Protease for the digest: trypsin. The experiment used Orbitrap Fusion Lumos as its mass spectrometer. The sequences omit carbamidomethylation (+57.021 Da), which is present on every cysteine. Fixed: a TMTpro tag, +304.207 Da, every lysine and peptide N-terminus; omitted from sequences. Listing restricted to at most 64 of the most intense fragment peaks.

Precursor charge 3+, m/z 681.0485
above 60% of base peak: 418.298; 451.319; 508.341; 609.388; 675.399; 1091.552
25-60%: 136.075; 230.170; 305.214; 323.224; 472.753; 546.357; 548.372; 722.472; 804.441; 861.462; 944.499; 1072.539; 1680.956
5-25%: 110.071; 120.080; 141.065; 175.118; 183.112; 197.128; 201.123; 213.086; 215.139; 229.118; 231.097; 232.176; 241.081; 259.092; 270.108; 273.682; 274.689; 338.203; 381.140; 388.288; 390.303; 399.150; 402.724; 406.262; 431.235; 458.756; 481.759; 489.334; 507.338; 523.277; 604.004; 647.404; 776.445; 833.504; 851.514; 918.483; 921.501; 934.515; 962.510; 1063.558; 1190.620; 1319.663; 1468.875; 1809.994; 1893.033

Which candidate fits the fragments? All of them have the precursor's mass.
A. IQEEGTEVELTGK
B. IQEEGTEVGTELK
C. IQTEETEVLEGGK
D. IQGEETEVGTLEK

A, that is, IQEEGTEVELTGK. Tally of matched b and y ions: 14 for A, 10 for B, 6 for C and 8 for D.

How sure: 99%
Labelled peaks: 451.319 [y1]; 508.341 [y2]; 609.388 [y3]; 722.472 [y4]; 851.514 [y5]; 418.298 [b1]; 546.357 [b2]; 675.399 [b3]; 804.441 [b4]; 861.462 [b5]; 962.510 [b6]; 1091.552 [b7]; 1190.620 [b8]; 1319.663 [b9]; 833.504 [y5-H2O]; 944.499 [b6-H2O]; 390.303 [a1]; 647.404 [a3]; 776.445 [a4]; 934.515 [a6]; 1063.558 [a7]; 197.128 [internal LT-H2O]; 201.123 [internal EV-CO]; 213.086 [internal TE-H2O]; 215.139 [internal LT]; 229.118 [internal EV]; 231.097 [internal TE]; 241.081 [internal EE-H2O]; 259.092 [internal EE]; 305.214 [intact tag]